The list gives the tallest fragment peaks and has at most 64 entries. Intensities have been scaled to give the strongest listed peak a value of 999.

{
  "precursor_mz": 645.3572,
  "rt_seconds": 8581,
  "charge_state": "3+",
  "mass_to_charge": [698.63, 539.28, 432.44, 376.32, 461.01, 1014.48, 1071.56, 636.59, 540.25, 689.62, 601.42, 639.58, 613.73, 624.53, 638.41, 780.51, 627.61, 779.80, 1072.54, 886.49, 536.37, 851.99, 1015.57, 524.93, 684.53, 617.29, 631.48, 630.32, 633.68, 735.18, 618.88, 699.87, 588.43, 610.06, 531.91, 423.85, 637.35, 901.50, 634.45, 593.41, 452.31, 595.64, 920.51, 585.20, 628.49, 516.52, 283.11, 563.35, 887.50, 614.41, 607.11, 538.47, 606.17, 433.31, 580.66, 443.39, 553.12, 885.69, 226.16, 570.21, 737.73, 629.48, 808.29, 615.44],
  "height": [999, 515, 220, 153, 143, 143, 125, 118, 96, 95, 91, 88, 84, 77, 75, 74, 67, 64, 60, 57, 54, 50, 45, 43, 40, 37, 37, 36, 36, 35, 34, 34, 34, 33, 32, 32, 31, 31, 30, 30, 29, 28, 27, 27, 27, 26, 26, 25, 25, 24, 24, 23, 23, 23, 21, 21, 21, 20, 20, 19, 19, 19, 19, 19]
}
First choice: (tmt)-IGIDEEQGPQVYK(tmt)
Estimated probability: 99%
Close rivals: n/a
Mods: a TMT 6/10/11-plex tag on the N-terminus and a TMT 6/10/11-plex tag on K13 | Calculated monoisotopic mass: 1933.0562 Da | Error: -3.3 ppm | Share of listed intensity explained: 64% | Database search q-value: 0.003 | Organism: Rattus norvegicus | Specificity: one end was not made by the enzyme | Residues whose order the peaks leave open: I1-E6, P9-Q10
Ion assignments: b11++ 698.63, y2+ 539.28, y5++ 432.44, y1+ 376.32, y6++ 461.01, b7+ 1014.48, b8+ 1071.56, y2+ isotope 540.25, b11-H2O++ 689.62, precursor-H2O+++ 639.58, y3+ 638.41, b8+ isotope 1072.54, b6+ 886.49, b8++ 536.37, b7+ isotope 1015.57, y7++ 524.93, y6+ 920.51, b6+ isotope 887.50

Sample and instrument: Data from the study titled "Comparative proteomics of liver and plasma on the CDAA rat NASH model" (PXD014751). The biological source of the sample is Rattus norvegicus. Conditions of this sample: strain: Han Wistar (RjHan:WI); time: 12 weeks on diet; diet: CDAA and CSAA animals mixed in one TMT plex. Protease for the digest: trypsin. Recorded with CID fragmentation (instrument: Orbitrap Fusion Lumos). Fragment masses are of low resolution, good to about 0.5 m/z.